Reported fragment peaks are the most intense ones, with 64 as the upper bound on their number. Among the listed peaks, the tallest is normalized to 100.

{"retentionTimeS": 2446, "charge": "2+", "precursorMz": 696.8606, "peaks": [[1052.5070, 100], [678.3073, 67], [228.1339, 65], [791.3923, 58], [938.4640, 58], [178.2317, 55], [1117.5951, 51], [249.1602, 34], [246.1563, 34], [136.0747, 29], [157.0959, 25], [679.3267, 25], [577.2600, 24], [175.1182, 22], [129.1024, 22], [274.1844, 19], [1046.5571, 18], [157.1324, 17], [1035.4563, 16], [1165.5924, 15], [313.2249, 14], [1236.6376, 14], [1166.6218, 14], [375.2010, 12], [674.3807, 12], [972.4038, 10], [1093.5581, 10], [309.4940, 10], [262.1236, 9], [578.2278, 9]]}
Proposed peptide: GVAINFITSEDAR
Match confidence: 99%
Chemical formula: C60H97N17O21; Precursor mass error: +1.5 ppm; Intensity explained: 59%
Fragment matches: 129.1024 is a2, 157.0959 is b2, 175.1182 is y1, 228.1339 is b3, 246.1563 is y2, 375.2010 is int INF, 577.2600 is y5, 678.3073 is y6, 791.3923 is y7, 938.4640 is y8, 1052.5070 is y9, 1165.5924 is y10, 1236.6376 is y11

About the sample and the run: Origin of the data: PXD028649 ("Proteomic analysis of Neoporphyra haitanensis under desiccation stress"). The sample was taken from Pyropia haitanensis. Sample details: material: thalli; treatment: desiccation to 5% relative water content. Enzyme: trypsin. Measured on Orbitrap Fusion Lumos (HCD).